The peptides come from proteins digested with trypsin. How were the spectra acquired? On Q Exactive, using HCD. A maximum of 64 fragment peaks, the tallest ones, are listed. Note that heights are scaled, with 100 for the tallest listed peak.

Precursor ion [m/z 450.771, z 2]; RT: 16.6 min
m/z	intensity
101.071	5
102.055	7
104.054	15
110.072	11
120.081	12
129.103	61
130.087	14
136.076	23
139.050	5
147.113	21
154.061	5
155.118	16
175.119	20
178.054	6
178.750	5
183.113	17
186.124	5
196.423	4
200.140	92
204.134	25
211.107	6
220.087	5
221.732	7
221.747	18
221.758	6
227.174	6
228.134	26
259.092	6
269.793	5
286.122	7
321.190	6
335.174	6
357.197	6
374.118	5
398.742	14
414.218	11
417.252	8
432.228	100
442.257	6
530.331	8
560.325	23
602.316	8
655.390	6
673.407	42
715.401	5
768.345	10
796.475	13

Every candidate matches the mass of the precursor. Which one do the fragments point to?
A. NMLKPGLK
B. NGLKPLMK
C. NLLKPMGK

Option C, NLLKPMGK.

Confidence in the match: high
Ion assignments: {"104.054": "immonium M", "129.103": "y1-H2O", "130.087": "y1-NH3", "147.113": "y1", "186.124": "y2-H2O", "200.140": "a2", "204.134": "y2", "211.107": "b2-NH3", "227.174": "int. LL", "228.134": "b2", "286.122": "int. PMG", "335.174": "y3", "357.197": "int. KPM", "414.218": "y4-H2O", "432.228": "y4", "442.257": "parent-NH3++", "560.325": "y5", "673.407": "y6"}